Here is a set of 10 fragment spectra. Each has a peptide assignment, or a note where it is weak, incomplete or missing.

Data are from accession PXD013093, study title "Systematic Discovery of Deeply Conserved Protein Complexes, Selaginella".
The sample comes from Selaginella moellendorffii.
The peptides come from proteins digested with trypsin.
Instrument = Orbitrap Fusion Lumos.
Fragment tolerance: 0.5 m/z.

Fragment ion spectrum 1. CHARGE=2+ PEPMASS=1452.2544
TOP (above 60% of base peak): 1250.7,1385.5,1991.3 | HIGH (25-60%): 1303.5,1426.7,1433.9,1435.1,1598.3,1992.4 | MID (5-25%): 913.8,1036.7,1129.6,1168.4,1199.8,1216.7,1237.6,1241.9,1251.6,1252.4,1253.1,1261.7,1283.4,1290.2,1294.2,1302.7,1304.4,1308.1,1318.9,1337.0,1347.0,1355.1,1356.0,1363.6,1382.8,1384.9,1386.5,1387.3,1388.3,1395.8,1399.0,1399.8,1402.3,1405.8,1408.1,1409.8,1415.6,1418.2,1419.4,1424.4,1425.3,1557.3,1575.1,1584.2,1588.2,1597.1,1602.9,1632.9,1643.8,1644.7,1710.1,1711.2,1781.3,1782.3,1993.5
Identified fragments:
1036.7 → y9
1199.8 → y10 +Y
1347.0 → y11 +F
1433.9 → y12 +S
1597.1 → y13 +Y
1710.1 → y14 +L
1781.3 → y15 +A
1991.3 → y17 +PI
913.8 → b8
1308.1 → b12
1435.1 → y12 isotope
1711.2 → y14 isotope
1782.3 → y15 isotope
1992.4 → y17 isotope
Candidates:
1) QYLPLLGQPIALYSFYTFANMPEVK, favoured, 70%
Precursor neutral mass: 2902.494 Da

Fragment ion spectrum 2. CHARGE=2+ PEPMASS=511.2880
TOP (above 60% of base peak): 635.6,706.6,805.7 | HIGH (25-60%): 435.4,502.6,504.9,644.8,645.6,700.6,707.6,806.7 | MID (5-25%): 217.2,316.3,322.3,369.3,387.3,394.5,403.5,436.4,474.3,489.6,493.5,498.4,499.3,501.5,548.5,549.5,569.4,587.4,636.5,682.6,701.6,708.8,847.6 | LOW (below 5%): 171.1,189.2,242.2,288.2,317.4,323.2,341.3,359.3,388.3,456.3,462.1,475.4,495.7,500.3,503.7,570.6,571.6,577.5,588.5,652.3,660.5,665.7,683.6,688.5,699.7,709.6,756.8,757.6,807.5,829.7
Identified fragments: no ion series assigned
Candidates: none found
Precursor neutral mass: 1020.561 Da

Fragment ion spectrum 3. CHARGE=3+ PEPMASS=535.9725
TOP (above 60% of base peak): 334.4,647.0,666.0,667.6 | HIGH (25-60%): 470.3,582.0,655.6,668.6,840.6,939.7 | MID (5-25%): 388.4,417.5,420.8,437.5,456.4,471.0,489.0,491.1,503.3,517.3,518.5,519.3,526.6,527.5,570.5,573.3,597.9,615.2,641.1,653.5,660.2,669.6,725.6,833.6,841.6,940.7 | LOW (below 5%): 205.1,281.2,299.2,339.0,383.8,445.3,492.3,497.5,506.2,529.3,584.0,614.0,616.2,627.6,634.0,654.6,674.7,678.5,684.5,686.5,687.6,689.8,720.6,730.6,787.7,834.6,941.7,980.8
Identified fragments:
456.4 → y4
570.5 → y6 +GG
667.6 → y7 +P
334.4 → y7²⁺
383.8 → y8²⁺ +V
980.8 → y10 +VD
491.1 → y10²⁺
678.5 → y13²⁺ +LFD
725.6 → b6
840.6 → b7 +D
420.8 → b7²⁺
939.7 → b8 +V
470.3 → b8²⁺
519.3 → b9²⁺ +P
730.6 → b14²⁺
668.6 → y7 isotope
841.6 → b7 isotope
940.7 → b8 isotope
Candidates:
1) IHLFDVDVPGGPVLK, probable, 85%
Mods: none | Chemical formula: C76H120N18O20 | Calculated mass: 1604.8926 Da | Precursor neutral mass: 1604.896 Da | Residues whose order the peaks leave open: I1-H2, L3-D5, P12-L14

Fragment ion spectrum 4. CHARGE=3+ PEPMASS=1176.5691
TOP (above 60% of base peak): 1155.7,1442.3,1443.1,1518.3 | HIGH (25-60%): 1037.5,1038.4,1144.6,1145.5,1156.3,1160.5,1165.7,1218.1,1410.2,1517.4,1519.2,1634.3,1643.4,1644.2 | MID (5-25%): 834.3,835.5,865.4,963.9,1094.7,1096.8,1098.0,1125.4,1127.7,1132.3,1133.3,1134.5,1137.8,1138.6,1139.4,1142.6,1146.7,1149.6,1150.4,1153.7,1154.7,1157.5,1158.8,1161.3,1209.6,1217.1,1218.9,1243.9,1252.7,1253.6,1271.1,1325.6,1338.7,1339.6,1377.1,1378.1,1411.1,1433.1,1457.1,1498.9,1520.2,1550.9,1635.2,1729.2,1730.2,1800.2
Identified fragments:
1209.6 → y11
865.4 → y16²⁺
1138.6 → y21²⁺
1037.5 → y29³⁺
1094.7 → b10
1165.7 → b11 +A
1252.7 → b12 +S
1160.5 → b22²⁺
835.5 → y7-H2O or b24³⁺
1253.6 → b12 isotope
Candidates:
1) GVNFDLPHTIASGTQNFPGVEHIAGDM(ox)FESVPK, uncertain, 60%
Precursor neutral mass: 3526.685 Da

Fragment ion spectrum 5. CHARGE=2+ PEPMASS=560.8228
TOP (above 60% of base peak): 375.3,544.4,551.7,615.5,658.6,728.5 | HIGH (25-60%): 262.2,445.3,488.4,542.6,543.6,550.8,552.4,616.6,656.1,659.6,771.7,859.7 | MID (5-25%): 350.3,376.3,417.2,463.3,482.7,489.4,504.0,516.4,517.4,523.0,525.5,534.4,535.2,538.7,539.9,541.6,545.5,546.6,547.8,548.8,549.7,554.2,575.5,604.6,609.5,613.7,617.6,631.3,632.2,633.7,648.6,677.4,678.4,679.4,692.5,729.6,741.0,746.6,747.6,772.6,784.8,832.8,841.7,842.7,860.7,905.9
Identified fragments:
262.2 → y2 +SR
375.3 → y3 +L
488.4 → y4 +I
658.6 → y6 +VA
771.7 → y7 +I
350.3 → b3 +EGY
463.3 → b4 +I
746.6 → b7 +VAI
859.7 → b8 +L
445.3 → b4-H2O
544.4 → b5-H2O
615.5 → b6-H2O
728.5 → b7-H2O
841.7 → b8-H2O
551.7 → precursor-H2O²⁺
376.3 → y3 isotope
489.4 → y4 isotope
545.5 → b5-H2O isotope
616.6 → b6-H2O isotope
659.6 → y6 isotope
729.6 → b7-H2O isotope
772.6 → y7 isotope
842.7 → b8-H2O isotope
860.7 → b8 isotope
Candidates:
1) EGYIVAILSR, favoured, 70%
Precursor neutral mass: 1119.631 Da

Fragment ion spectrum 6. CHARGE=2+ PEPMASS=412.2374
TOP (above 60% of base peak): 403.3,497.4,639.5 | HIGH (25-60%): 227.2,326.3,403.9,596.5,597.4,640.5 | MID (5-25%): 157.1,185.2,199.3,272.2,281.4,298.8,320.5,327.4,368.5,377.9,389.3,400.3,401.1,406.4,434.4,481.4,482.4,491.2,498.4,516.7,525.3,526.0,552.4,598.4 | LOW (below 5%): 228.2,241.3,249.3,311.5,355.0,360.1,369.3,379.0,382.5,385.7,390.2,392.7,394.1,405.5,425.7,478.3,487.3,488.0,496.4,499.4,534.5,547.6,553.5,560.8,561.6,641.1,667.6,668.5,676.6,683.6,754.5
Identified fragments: no ion series assigned
Candidates: none found
Precursor neutral mass: 822.460 Da

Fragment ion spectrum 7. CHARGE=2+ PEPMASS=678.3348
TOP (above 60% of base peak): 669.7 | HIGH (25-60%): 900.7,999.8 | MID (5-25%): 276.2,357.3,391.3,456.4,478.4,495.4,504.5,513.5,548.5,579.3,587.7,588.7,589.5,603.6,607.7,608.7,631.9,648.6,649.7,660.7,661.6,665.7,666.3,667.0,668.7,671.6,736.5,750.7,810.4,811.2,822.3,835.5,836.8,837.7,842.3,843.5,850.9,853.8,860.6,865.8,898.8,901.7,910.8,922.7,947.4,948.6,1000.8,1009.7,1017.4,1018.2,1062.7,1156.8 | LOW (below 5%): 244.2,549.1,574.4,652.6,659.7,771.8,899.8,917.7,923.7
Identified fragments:
276.2 → y2 +TR
391.3 → y3 +D
504.5 → y4 +L
603.6 → y5 +V
750.7 → y6 +F
922.7 → y8 +GD
1009.7 → y9 +S
1156.8 → y10 +F
736.5 → b7-NH3
835.5 → b8-NH3
1062.7 → b10-H2O
669.7 → precursor-H2O²⁺
923.7 → y8 isotope
Candidates:
1) QAFSGDFVLDTR, secure, 99%
Mods: none | Chemical formula: C60H90N16O20 | Calculated mass: 1354.6517 Da | Precursor neutral mass: 1354.655 Da | Residues whose order the peaks leave open: Q1-A2, G5-D6, T11-R12

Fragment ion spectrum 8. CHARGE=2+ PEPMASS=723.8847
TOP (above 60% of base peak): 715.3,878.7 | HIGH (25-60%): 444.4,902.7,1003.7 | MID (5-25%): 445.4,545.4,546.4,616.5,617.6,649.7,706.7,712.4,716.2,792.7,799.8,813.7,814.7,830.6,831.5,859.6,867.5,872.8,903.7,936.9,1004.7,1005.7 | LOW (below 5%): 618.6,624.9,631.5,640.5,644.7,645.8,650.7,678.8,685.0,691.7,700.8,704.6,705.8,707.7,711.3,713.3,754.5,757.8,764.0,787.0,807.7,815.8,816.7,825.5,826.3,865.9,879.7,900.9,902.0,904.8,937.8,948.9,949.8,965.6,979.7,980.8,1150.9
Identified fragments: no ion series assigned
Candidates: unassigned
Precursor neutral mass: 1445.755 Da

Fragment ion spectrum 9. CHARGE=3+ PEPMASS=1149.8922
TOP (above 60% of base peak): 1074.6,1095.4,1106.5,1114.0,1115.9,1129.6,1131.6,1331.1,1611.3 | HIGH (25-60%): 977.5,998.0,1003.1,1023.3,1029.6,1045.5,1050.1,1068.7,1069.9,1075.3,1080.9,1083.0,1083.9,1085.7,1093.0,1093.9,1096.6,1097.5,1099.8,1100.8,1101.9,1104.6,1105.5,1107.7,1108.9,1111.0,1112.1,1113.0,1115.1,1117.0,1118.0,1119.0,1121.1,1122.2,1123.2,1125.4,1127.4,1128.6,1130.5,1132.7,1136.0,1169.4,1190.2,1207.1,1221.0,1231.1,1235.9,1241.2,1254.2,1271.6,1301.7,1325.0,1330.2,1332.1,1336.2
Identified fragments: no ion series assigned
Candidates: none found
Precursor neutral mass: 3446.655 Da

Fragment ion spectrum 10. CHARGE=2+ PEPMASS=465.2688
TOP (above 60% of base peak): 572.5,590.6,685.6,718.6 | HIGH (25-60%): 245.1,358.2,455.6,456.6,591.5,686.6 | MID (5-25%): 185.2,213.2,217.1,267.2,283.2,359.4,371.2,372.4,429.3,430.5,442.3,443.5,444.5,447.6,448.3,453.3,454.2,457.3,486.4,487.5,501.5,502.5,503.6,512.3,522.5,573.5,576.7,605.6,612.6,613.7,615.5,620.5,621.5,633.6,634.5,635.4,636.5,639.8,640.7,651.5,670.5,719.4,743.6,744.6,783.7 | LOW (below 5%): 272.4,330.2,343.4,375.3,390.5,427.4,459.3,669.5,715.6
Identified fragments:
359.4 → y3 +VLK
501.5 → y5 +AA
572.5 → y6 +A
685.6 → y7 +I
343.4 → y7²⁺
245.1 → b2 +DE
358.2 → b3 +I
429.3 → b4 +A
670.5 → b7 +AAV
783.7 → b8 +L
217.1 → a2
330.2 → a3
456.6 → precursor-H2O²⁺
573.5 → y6 isotope
686.6 → y7 isotope
Candidates:
1) DEIAAAVLK, probable, 95%
Mods: none | Chemical formula: C41H72N10O14 | Calculated mass: 928.5229 Da | Precursor neutral mass: 928.523 Da | Residues whose order the peaks leave open: D1-E2